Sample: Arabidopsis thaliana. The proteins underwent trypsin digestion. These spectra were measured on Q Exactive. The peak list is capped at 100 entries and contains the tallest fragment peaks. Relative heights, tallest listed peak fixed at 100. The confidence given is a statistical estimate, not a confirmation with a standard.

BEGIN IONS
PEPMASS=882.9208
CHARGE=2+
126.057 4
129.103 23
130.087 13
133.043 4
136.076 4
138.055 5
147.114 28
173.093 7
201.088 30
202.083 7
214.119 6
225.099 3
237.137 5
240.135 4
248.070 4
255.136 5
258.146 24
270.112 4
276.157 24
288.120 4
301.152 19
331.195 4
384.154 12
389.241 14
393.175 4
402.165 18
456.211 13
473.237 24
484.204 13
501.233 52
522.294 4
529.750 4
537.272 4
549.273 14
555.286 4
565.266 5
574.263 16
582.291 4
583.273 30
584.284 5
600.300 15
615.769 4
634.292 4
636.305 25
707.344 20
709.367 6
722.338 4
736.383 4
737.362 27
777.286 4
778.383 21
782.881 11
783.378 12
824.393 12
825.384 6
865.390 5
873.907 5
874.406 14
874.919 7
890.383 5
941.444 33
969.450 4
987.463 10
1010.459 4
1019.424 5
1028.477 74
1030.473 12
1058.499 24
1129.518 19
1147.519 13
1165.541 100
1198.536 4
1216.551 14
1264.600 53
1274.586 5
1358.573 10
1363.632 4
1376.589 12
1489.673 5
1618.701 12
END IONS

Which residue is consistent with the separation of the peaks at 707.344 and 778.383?
Measured gap 71.039 versus residue mass 71.037: a match to alanine (A).

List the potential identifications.
AESNVVHSYAASC(+57.02)IEK
Estimated probability: 99%

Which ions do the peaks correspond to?
147.114 -> y1; 276.157 -> y2; 389.241 -> y3; 549.273 -> y4; 636.305 -> y5; 707.344 -> y6; 778.383 -> y7; 941.444 -> y8; 1028.477 -> y9; 1165.541 -> y10; 583.273 -> y10++; 1264.600 -> y11; 782.881 -> y14++; 201.088 -> b2; 288.120 -> b3; 402.165 -> b4; 501.233 -> b5; 600.300 -> b6; 737.362 -> b7; 824.393 -> b8; 987.463 -> b9; 1058.499 -> b10; 529.750 -> b10++; 1129.518 -> b11; 565.266 -> b11++; 1216.551 -> b12; 1376.589 -> b13; 1489.673 -> b14; 1618.701 -> b15; 129.103 -> y1-H2O; 130.087 -> y1-NH3; 258.146 -> y2-H2O; 1010.459 -> y9-H2O; 1147.519 -> y10-H2O; 574.263 -> y10-H2O++; 270.112 -> b3-H2O; 384.154 -> b4-H2O; 484.204 -> b5-NH3; 582.291 -> b6-H2O; 969.450 -> b9-H2O; 1198.536 -> b12-H2O; 1358.573 -> b13-H2O; 173.093 -> a2; 473.237 -> a5; 709.367 -> a7; 873.907 -> precursor-H2O++; 874.406 -> precursor-NH3++; 202.083 -> int(SN); 214.119 -> int(NV); 225.099 -> int(HS); 237.137 -> int(VH); 248.070 -> int(SC(+57.02)); 301.152 -> int(SNV); 133.043 -> Imm-C(cam); 136.076 -> Imm-Y; 783.378 -> y14++ iso1